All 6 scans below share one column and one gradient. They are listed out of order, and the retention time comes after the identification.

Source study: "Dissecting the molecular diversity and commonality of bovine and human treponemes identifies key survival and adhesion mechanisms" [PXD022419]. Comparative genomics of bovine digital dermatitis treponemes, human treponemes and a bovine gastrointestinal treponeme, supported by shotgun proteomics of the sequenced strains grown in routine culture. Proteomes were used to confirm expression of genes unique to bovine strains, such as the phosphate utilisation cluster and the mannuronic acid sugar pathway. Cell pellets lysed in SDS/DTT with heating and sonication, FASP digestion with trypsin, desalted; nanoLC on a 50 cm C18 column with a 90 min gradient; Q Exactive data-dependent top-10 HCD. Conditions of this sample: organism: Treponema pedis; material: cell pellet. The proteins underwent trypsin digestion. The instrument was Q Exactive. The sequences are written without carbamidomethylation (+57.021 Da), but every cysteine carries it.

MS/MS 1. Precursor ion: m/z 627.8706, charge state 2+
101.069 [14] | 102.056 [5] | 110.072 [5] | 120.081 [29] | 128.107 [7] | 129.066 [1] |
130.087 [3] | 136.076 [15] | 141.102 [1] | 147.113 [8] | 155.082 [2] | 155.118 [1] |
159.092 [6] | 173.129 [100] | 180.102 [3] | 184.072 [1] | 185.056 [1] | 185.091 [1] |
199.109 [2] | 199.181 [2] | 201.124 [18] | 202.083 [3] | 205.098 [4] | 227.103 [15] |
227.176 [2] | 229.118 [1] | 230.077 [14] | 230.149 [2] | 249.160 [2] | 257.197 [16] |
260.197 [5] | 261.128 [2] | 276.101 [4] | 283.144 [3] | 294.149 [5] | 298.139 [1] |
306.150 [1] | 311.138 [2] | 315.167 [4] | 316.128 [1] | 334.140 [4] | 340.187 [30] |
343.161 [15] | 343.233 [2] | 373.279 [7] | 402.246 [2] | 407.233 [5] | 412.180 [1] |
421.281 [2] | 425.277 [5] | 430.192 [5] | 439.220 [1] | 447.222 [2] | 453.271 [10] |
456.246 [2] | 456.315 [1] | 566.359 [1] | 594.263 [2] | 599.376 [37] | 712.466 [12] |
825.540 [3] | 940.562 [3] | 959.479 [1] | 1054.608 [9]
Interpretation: TVNDILPELLK [99%]
Peak identities:
101.069 [14] n/a | 102.056 [5] imm. E | 110.072 [5] n/a | 120.081 [29] n/a | 128.107 [7] n/a | 129.066 [1] n/a |
130.087 [3] y1-NH3 | 136.076 [15] n/a | 141.102 [1] n/a | 147.113 [8] y1 | 155.082 [2] n/a | 155.118 [1] n/a |
159.092 [6] n/a | 173.129 [100] a2 | 180.102 [3] n/a | 184.072 [1] n/a | 185.056 [1] n/a | 185.091 [1] n/a |
199.109 [2] int(PE-CO) | 199.181 [2] int(IL-CO) | 201.124 [18] b2 | 202.083 [3] int(ND-CO) | 205.098 [4] n/a | 227.103 [15] int(PE) |
227.176 [2] int(IL) | 229.118 [1] int(DI) | 230.077 [14] int(ND) | 230.149 [2] n/a | 249.160 [2] n/a | 257.197 [16] n/a |
260.197 [5] y2 | 261.128 [2] n/a | 276.101 [4] n/a | 283.144 [3] n/a | 294.149 [5] n/a | 298.139 [1] b3-NH3 |
306.150 [1] n/a | 311.138 [2] n/a | 315.167 [4] b3 | 316.128 [1] n/a | 334.140 [4] n/a | 340.187 [30] int(LPE) |
343.161 [15] int(NDI) | 343.233 [2] n/a | 373.279 [7] y3 | 402.246 [2] n/a | 407.233 [5] n/a | 412.180 [1] b4-H2O |
421.281 [2] n/a | 425.277 [5] n/a | 430.192 [5] b4 | 439.220 [1] n/a | 447.222 [2] n/a | 453.271 [10] int(ILPE) |
456.246 [2] int(NDIL) | 456.315 [1] n/a | 566.359 [1] n/a | 594.263 [2] n/a | 599.376 [37] y5 | 712.466 [12] y6 |
825.540 [3] y7 | 940.562 [3] y8 | 959.479 [1] n/a | 1054.608 [9] y9
Elution time: 60.3 minutes

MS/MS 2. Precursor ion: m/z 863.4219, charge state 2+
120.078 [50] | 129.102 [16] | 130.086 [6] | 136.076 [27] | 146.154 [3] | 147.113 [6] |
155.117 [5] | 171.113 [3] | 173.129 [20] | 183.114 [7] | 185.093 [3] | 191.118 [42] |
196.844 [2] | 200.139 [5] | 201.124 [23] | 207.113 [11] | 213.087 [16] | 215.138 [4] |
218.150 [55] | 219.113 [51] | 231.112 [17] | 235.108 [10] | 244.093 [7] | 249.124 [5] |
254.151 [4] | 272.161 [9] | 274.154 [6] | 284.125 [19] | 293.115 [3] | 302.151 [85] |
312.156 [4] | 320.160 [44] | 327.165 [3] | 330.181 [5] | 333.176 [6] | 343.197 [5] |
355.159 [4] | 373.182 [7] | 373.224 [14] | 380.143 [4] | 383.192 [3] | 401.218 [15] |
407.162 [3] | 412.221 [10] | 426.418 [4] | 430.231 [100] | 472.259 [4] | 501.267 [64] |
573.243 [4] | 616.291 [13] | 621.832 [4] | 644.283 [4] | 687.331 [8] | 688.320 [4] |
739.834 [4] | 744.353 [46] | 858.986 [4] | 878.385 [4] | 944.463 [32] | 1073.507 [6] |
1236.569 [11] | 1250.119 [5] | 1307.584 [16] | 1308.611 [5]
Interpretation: AFTVAYESLGADAPDAK [99%]
Peak identities:
120.078 [50] imm. F | 129.102 [16] y1-H2O | 130.086 [6] y1-NH3 | 136.076 [27] imm. Y | 146.154 [3] n/a | 147.113 [6] y1 |
155.117 [5] n/a | 171.113 [3] int(VA) | 173.129 [20] n/a | 183.114 [7] n/a | 185.093 [3] int(PD-CO) | 191.118 [42] a2 |
196.844 [2] n/a | 200.139 [5] y2-H2O | 201.124 [23] y2-NH3 | 207.113 [11] int(AY-CO) | 213.087 [16] int(PD) | 215.138 [4] n/a |
218.150 [55] y2 | 219.113 [51] b2 | 231.112 [17] int(FT-H2O) | 235.108 [10] int(AY) | 244.093 [7] int(GAD) | 249.124 [5] int(FT) |
254.151 [4] int(TVA-H2O) | 272.161 [9] int(TVA) | 274.154 [6] n/a | 284.125 [19] int(DAP) | 293.115 [3] int(YE) | 302.151 [85] b3-H2O |
312.156 [4] n/a | 320.160 [44] b3 | 327.165 [3] n/a | 330.181 [5] n/a | 333.176 [6] y3 | 343.197 [5] n/a |
355.159 [4] int(ADAP) | 373.182 [7] n/a | 373.224 [14] n/a | 380.143 [4] int(YES) | 383.192 [3] n/a | 401.218 [15] b4-H2O |
407.162 [3] n/a | 412.221 [10] y4-H2O | 426.418 [4] n/a | 430.231 [100] y4 | 472.259 [4] b5-H2O | 501.267 [64] y5 |
573.243 [4] n/a | 616.291 [13] y6 | 621.832 [4] n/a | 644.283 [4] n/a | 687.331 [8] y7 | 688.320 [4] n/a |
739.834 [4] n/a | 744.353 [46] y8 | 858.986 [4] n/a | 878.385 [4] n/a | 944.463 [32] y10 | 1073.507 [6] y11 |
1236.569 [11] y12 | 1250.119 [5] n/a | 1307.584 [16] n/a | 1308.611 [5] n/a
Elution time: 48.6 minutes

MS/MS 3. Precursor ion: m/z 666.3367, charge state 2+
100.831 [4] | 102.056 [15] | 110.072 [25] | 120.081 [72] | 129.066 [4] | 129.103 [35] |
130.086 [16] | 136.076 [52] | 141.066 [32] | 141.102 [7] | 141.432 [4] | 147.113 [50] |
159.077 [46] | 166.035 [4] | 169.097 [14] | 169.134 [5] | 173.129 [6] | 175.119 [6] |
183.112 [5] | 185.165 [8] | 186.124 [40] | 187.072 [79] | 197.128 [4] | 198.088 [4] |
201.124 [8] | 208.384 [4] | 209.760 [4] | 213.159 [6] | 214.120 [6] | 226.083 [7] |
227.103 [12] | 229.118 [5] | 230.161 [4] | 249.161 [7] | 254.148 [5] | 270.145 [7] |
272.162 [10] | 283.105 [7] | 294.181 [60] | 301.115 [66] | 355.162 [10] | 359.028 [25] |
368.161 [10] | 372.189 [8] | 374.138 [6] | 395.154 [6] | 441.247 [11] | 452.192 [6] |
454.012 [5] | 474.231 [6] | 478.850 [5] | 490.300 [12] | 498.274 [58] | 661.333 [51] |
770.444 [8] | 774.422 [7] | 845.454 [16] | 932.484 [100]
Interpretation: GENVSALYGFFK [99%]
Peak identities:
100.831 [4] n/a | 102.056 [15] imm. E | 110.072 [25] n/a | 120.081 [72] imm. F | 129.066 [4] n/a | 129.103 [35] y1-H2O |
130.086 [16] y1-NH3 | 136.076 [52] imm. Y | 141.066 [32] n/a | 141.102 [7] n/a | 141.432 [4] n/a | 147.113 [50] y1 |
159.077 [46] a2 | 166.035 [4] n/a | 169.097 [14] n/a | 169.134 [5] n/a | 173.129 [6] n/a | 175.119 [6] n/a |
183.112 [5] n/a | 185.165 [8] n/a | 186.124 [40] int(NV-CO) | 187.072 [79] b2 | 197.128 [4] n/a | 198.088 [4] n/a |
201.124 [8] n/a | 208.384 [4] n/a | 209.760 [4] n/a | 213.159 [6] n/a | 214.120 [6] int(NV) | 226.083 [7] n/a |
227.103 [12] n/a | 229.118 [5] n/a | 230.161 [4] n/a | 249.161 [7] n/a | 254.148 [5] int(SAL-H2O) | 270.145 [7] n/a |
272.162 [10] int(SAL) | 283.105 [7] b3-H2O | 294.181 [60] y2 | 301.115 [66] b3 | 355.162 [10] n/a | 359.028 [25] n/a |
368.161 [10] int(YGF) | 372.189 [8] int(NVSA) | 374.138 [6] n/a | 395.154 [6] n/a | 441.247 [11] y3 | 452.192 [6] n/a |
454.012 [5] n/a | 474.231 [6] n/a | 478.850 [5] n/a | 490.300 [12] n/a | 498.274 [58] y4 | 661.333 [51] y5 |
770.444 [8] n/a | 774.422 [7] y6 | 845.454 [16] y7 | 932.484 [100] y8
Elution time: 57.4 minutes

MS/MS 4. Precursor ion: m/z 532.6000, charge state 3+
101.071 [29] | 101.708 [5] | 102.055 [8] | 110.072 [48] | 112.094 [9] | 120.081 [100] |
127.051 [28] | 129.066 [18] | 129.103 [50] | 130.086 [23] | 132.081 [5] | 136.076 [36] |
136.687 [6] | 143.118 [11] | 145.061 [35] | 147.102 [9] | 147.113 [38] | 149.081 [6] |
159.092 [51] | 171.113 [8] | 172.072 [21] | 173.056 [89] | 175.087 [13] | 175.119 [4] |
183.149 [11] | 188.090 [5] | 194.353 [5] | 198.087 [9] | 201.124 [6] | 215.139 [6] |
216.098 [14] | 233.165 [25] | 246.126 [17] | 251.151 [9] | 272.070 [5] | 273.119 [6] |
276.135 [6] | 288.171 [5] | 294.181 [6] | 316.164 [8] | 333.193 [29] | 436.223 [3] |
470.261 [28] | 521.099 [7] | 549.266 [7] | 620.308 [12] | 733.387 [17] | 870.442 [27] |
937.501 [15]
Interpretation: DGAGNTPLHLASEWK [99%]
Peak identities:
101.071 [29] int(GA-CO) | 101.708 [5] n/a | 102.055 [8] imm. E | 110.072 [48] imm. H | 112.094 [9] n/a | 120.081 [100] n/a |
127.051 [28] n/a | 129.066 [18] int(GA) | 129.103 [50] y1-H2O | 130.086 [23] y1-NH3 | 132.081 [5] n/a | 136.076 [36] n/a |
136.687 [6] n/a | 143.118 [11] n/a | 145.061 [35] a2 | 147.102 [9] n/a | 147.113 [38] y1 | 149.081 [6] n/a |
159.092 [51] imm. W | 171.113 [8] n/a | 172.072 [21] int(GN) | 173.056 [89] b2 | 175.087 [13] n/a | 175.119 [4] n/a |
183.149 [11] n/a | 188.090 [5] n/a | 194.353 [5] n/a | 198.087 [9] n/a | 201.124 [6] n/a | 215.139 [6] n/a |
216.098 [14] a3 | 233.165 [25] n/a | 246.126 [17] n/a | 251.151 [9] int(LH) | 272.070 [5] n/a | 273.119 [6] int(GNT) |
276.135 [6] n/a | 288.171 [5] n/a | 294.181 [6] n/a | 316.164 [8] y2-NH3 | 333.193 [29] y2 | 436.223 [3] n/a |
470.261 [28] n/a | 521.099 [7] n/a | 549.266 [7] y4 | 620.308 [12] y5 | 733.387 [17] y6 | 870.442 [27] y7 |
937.501 [15] n/a
Elution time: 46.1 minutes

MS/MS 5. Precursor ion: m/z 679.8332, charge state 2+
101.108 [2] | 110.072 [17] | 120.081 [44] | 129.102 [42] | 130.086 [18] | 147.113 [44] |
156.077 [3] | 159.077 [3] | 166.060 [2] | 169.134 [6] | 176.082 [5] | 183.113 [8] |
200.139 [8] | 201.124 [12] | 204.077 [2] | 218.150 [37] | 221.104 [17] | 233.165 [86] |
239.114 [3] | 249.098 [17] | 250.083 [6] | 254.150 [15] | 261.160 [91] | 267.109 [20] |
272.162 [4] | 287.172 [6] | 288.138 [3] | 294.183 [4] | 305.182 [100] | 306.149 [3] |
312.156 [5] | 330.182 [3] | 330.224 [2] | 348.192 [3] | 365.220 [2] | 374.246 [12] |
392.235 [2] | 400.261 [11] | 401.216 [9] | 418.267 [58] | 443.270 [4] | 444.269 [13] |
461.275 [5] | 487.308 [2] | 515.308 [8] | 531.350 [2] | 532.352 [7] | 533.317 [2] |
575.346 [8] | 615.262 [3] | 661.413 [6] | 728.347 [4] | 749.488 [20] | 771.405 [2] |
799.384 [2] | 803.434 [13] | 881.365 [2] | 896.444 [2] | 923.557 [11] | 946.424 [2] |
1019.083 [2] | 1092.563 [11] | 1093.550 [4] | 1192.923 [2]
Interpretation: EHPVDSSELAFK [99%]
Peak identities:
101.108 [2] imm. K | 110.072 [17] imm. H | 120.081 [44] imm. F | 129.102 [42] y1-H2O | 130.086 [18] y1-NH3 | 147.113 [44] y1 |
156.077 [3] n/a | 159.077 [3] n/a | 166.060 [2] n/a | 169.134 [6] n/a | 176.082 [5] n/a | 183.113 [8] n/a |
200.139 [8] n/a | 201.124 [12] n/a | 204.077 [2] n/a | 218.150 [37] n/a | 221.104 [17] n/a | 233.165 [86] n/a |
239.114 [3] a2 | 249.098 [17] b2-H2O | 250.083 [6] n/a | 254.150 [15] n/a | 261.160 [91] n/a | 267.109 [20] b2 |
272.162 [4] n/a | 287.172 [6] n/a | 288.138 [3] n/a | 294.183 [4] y2 | 305.182 [100] n/a | 306.149 [3] n/a |
312.156 [5] int(PVD) | 330.182 [3] n/a | 330.224 [2] n/a | 348.192 [3] y3-NH3 | 365.220 [2] y3 | 374.246 [12] n/a |
392.235 [2] n/a | 400.261 [11] n/a | 401.216 [9] n/a | 418.267 [58] n/a | 443.270 [4] n/a | 444.269 [13] n/a |
461.275 [5] y4-NH3 | 487.308 [2] n/a | 515.308 [8] n/a | 531.350 [2] n/a | 532.352 [7] n/a | 533.317 [2] n/a |
575.346 [8] n/a | 615.262 [3] int(PVDSSE) | 661.413 [6] n/a | 728.347 [4] n/a | 749.488 [20] n/a | 771.405 [2] n/a |
799.384 [2] n/a | 803.434 [13] n/a | 881.365 [2] b8 | 896.444 [2] y8 | 923.557 [11] n/a | 946.424 [2] n/a |
1019.083 [2] n/a | 1092.563 [11] y10 | 1093.550 [4] n/a | 1192.923 [2] n/a
Elution time: 32.8 minutes

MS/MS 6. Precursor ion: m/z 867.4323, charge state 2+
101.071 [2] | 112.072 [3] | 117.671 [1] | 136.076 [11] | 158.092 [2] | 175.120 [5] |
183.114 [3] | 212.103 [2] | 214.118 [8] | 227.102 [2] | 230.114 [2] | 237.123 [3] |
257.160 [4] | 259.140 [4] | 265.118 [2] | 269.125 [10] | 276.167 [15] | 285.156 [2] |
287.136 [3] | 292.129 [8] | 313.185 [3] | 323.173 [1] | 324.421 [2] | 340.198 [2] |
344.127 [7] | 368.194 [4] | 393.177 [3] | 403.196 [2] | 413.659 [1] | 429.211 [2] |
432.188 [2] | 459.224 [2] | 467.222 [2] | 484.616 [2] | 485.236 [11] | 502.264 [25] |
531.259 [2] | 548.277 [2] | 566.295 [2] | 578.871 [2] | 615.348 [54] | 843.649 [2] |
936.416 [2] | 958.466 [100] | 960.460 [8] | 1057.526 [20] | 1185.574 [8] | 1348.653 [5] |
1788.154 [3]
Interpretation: VGGATYQVPMDIPETR [99%]
Peak identities:
101.071 [2] imm. Q | 112.072 [3] n/a | 117.671 [1] n/a | 136.076 [11] imm. Y | 158.092 [2] y1-NH3 | 175.120 [5] y1 |
183.114 [3] n/a | 212.103 [2] int(GAT-H2O) | 214.118 [8] b3 | 227.102 [2] int(PE) | 230.114 [2] int(GAT) | 237.123 [3] int(TY-CO) |
257.160 [4] a4 | 259.140 [4] y2-NH3 | 265.118 [2] int(TY) | 269.125 [10] n/a | 276.167 [15] y2 | 285.156 [2] b4 |
287.136 [3] int(GGAT) | 292.129 [8] int(YQ) | 313.185 [3] n/a | 323.173 [1] n/a | 324.421 [2] n/a | 340.198 [2] n/a |
344.127 [7] int(PMD) | 368.194 [4] b5-H2O | 393.177 [3] int(TYQ) | 403.196 [2] n/a | 413.659 [1] n/a | 429.211 [2] n/a |
432.188 [2] n/a | 459.224 [2] n/a | 467.222 [2] n/a | 484.616 [2] n/a | 485.236 [11] y4-NH3 | 502.264 [25] y4 |
531.259 [2] b6-H2O | 548.277 [2] n/a | 566.295 [2] n/a | 578.871 [2] n/a | 615.348 [54] y5 | 843.649 [2] n/a |
936.416 [2] n/a | 958.466 [100] y8 | 960.460 [8] n/a | 1057.526 [20] y9 | 1185.574 [8] y10 | 1348.653 [5] y11 |
1788.154 [3] n/a
Elution time: 47.6 minutes